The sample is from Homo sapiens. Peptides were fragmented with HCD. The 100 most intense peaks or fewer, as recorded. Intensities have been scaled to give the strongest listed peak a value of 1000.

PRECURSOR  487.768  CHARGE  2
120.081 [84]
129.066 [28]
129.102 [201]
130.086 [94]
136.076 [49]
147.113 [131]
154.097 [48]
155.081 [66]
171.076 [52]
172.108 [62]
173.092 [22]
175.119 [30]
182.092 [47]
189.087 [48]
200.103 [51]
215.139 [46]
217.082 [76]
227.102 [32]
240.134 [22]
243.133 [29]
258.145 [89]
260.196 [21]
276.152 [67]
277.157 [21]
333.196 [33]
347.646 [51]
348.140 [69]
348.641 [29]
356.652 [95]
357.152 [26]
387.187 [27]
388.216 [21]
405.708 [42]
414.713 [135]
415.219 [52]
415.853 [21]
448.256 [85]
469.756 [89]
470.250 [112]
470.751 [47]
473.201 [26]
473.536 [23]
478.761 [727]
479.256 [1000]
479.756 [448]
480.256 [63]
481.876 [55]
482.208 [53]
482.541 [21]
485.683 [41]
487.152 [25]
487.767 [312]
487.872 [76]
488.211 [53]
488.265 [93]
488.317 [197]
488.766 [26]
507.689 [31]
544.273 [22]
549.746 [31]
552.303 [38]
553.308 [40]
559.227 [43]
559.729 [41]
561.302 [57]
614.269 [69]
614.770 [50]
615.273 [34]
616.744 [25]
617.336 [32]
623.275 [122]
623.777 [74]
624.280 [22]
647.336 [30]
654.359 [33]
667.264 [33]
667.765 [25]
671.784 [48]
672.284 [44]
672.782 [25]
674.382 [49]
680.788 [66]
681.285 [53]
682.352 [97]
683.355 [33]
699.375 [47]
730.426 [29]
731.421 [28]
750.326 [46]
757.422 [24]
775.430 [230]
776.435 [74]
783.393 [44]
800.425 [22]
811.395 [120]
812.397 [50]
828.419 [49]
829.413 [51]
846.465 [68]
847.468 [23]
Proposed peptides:
- QATLREEK 99%
Theoretical neutral mass: 973.5193 Da; Matched intensity: 62%; Cleavages seen: 6 of 7; From protein: Aminoacyl tRNA synthase complex-interacting multifunctional protein 1 (AIMP1, Q12904); Species: Homo sapiens; Measured neutral mass: 973.521 Da; Order taken from the database: R5-E6
Annotated peaks: y1-18 = 129.102, y1-17 = 130.086, y1 = 147.113, int. AT-18 = 155.081, a2 = 172.108, int. AT = 173.092, b2-18 = 182.092, b2 = 200.103, int. TL = 215.139, y2-18 = 258.145, y2 = 276.152, y2 isotope = 277.157, y3-18 = 387.187, y6^2+ = 388.216, b7-18^2+ = 405.708, b7^2+ = 414.713, b7^2+ isotope = 415.219, p-18^2+ = 478.761, p-17^2+ = 479.256, p-17^2+ isotope = 479.756, p-17^2+ 2nd isotope = 480.256, p^2+ = 487.767, p^2+ isotope = 488.265, p^2+ 2nd isotope = 488.766, y4-17 = 544.273, b5-17 = 553.308, y4 = 561.302, y5 = 674.382, b6-17 = 682.352, b6-17 isotope = 683.355, b6 = 699.375, y6-18 = 757.422, y6 = 775.430, y6 isotope = 776.435, a7 = 800.425, b7-17 = 811.395, b7-17 isotope = 812.397, b7 = 828.419, y7 = 846.465, y7 isotope = 847.468